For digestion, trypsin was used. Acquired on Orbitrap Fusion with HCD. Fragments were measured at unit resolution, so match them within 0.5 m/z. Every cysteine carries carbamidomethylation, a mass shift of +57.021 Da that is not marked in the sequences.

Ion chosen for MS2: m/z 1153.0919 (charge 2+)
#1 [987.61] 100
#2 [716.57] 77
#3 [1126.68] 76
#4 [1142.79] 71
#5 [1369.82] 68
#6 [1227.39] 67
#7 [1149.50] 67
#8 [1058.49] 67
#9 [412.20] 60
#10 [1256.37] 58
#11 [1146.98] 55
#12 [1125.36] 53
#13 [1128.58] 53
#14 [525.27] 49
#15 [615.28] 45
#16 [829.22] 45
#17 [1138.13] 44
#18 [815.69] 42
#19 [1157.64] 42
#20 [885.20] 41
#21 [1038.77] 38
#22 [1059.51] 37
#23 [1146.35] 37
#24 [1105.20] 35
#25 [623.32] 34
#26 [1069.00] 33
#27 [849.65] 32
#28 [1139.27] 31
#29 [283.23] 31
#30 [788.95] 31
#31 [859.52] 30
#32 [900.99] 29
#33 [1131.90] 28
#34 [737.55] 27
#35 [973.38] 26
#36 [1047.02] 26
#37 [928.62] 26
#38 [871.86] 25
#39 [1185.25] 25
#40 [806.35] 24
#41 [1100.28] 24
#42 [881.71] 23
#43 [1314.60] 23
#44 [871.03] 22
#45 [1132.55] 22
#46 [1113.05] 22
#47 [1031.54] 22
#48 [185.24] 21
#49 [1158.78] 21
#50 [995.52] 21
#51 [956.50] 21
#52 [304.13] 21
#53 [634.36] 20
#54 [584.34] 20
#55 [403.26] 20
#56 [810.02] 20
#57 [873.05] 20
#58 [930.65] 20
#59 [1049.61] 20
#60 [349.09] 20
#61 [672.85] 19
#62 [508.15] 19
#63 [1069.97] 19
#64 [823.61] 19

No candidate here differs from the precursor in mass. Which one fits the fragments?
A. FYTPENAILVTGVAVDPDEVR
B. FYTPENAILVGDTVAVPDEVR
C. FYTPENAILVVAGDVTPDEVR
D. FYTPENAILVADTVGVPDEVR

FYTPENAILVVAGDVTPDEVR, listed as C. b and y ions matched to peaks: 9 for A, 9 for B, 13 for C and 8 for D.

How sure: firm
Labelled peaks: 283.23 -> a2 | 403.26 -> y3 | 412.20 -> b3 | 615.28 -> y5 | 716.57 -> y6 | 806.35 -> b7-NH3 | 815.69 -> y7 | 823.61 -> b7 | 930.65 -> y8 | 987.61 -> y9 | 1031.54 -> b9-H2O | 1049.61 -> b9 | 1058.49 -> y10 | 1059.51 -> y10+i | 1157.64 -> y11 | 1158.78 -> y11+i | 1369.82 -> y13